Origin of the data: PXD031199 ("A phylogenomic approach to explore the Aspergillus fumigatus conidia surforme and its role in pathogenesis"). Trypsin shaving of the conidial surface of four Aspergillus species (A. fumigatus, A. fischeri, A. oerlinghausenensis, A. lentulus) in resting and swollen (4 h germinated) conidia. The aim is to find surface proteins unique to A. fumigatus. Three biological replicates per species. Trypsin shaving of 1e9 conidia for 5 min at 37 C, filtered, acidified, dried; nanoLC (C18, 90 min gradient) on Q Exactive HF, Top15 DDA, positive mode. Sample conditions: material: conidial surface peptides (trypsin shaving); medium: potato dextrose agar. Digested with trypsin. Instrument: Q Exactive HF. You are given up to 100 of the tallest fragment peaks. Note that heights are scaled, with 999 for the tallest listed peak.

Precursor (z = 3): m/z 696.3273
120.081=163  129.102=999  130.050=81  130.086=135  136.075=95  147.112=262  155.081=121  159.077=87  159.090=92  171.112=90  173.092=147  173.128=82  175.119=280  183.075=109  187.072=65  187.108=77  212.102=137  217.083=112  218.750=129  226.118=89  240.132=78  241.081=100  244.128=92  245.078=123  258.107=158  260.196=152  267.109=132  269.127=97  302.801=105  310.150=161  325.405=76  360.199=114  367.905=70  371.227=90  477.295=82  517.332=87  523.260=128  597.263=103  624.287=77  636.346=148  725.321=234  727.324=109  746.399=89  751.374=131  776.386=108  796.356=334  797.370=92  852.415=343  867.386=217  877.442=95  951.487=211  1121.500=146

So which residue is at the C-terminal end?
Lysine, i.e. K.

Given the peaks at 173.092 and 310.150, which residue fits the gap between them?
Gap: 137.058 | Match: histidine (H) | Residue mass: 137.059

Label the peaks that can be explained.
147.112,y1
260.196,y2
517.332,y4
746.399,y6
877.442,y7
1121.500,y9
173.092,b2
310.150,b3
597.263,b6
725.321,b7
796.356,b8
867.386,b9
129.102,y1-H2O
130.086,y1-NH3
371.227,y3-H2O
155.081,b2-H2O

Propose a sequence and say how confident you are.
{"ATHESAQAAVDEMNDKEIK": 0.99}

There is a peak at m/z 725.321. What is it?
Ion: b7. m/z: 725.321. Corresponds to the first 7 residues (ATHESAQ), charge 1+.

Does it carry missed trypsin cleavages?
Cleavage did not occur after K16; the total is 1.